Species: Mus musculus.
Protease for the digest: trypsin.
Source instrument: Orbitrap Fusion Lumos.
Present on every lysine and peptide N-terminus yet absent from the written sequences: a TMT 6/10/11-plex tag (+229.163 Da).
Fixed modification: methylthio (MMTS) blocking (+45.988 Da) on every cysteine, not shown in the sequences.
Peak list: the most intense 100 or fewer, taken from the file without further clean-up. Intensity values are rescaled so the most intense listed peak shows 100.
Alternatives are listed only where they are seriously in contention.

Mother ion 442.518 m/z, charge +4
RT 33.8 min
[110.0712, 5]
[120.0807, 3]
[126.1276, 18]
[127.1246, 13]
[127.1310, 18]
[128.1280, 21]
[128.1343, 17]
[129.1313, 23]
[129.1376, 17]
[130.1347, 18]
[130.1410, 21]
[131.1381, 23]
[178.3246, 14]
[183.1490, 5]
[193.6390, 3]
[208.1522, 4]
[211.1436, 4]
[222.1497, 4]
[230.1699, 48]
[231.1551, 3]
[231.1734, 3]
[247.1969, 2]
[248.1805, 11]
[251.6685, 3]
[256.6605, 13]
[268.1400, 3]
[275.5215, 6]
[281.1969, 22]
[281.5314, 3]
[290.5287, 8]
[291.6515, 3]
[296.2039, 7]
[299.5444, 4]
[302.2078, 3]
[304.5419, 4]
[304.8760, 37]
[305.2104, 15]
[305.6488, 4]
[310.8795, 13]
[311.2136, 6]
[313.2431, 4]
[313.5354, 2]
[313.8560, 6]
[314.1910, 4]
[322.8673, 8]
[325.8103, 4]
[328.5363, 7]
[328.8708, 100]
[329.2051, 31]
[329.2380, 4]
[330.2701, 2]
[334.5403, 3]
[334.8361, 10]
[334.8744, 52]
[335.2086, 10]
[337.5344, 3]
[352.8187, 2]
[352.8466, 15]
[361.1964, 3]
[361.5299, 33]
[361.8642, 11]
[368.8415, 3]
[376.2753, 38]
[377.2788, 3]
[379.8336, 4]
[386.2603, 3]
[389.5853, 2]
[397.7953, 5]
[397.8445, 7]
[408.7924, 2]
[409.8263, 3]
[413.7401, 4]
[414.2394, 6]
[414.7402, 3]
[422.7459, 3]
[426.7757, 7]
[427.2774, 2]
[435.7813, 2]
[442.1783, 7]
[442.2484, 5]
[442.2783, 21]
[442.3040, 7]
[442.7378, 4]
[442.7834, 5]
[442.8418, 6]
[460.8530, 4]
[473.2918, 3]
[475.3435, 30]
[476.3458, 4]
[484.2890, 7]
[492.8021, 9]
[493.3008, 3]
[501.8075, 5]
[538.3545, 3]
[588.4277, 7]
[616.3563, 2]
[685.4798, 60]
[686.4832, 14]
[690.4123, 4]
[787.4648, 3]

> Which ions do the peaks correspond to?
y1+	376.2753
y2+	475.3435
y3+	588.4277
y4+	685.4798
b1++	193.6390
b2++	222.1497
b3++	305.6488
b5+++	361.5299
b3-H3PO4++	256.6605
b5-H3PO4++	492.8021
intact tag	230.1699
reporter ion	126.1276
reporter ion	127.1246
reporter ion	127.1310
reporter ion	128.1280
reporter ion	128.1343
reporter ion	129.1313
reporter ion	129.1376
reporter ion	130.1347
reporter ion	130.1410
reporter ion	131.1381
intact tag 13C	231.1734
b5+++ 13C	361.8642
y1+ 13C	377.2788
y2+ 13C	476.3458
b5-H3PO4++ 13C	493.3008
y4+ 13C	686.4832

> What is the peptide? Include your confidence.
RGS[+79.9663]KDPLVK
Conf.: 99%